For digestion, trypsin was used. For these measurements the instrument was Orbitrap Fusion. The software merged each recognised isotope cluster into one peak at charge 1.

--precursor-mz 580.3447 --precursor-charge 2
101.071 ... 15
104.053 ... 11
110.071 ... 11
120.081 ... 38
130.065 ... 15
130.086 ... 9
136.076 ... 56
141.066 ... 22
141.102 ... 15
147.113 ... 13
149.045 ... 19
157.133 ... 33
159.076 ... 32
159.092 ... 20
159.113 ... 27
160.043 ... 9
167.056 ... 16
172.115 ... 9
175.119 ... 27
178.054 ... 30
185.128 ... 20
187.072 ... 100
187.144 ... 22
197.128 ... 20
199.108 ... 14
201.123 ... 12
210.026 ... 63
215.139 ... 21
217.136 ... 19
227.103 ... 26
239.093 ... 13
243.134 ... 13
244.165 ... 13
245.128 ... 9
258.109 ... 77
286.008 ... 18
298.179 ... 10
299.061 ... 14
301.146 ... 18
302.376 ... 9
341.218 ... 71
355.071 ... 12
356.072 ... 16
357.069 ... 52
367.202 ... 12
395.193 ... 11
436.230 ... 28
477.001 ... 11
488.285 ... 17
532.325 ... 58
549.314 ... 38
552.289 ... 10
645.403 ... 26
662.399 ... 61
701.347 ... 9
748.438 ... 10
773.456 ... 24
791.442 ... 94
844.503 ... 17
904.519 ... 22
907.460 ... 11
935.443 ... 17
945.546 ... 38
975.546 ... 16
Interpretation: ITTAQIPFLR, confident
Chemical formula: C54H90N14O14
Theoretical neutral mass: 1158.6761 Da
Precursor mass error: -1.1 ppm
Intensity explained: 19%
Backbone bonds with an ion: 6 of 9
Residues the ladder does not order: I1-T2, P7-L9
Peaks accounted for: y4 = 532.325, y8 = 945.546, Imm-F = 120.081, y1 = 175.119, y5 = 645.403, y6 = 773.456, a2 = 187.144, b2 = 215.139, b2-H2O = 197.128, y7 = 844.503, Imm-Q = 101.071, b3-H2O = 298.179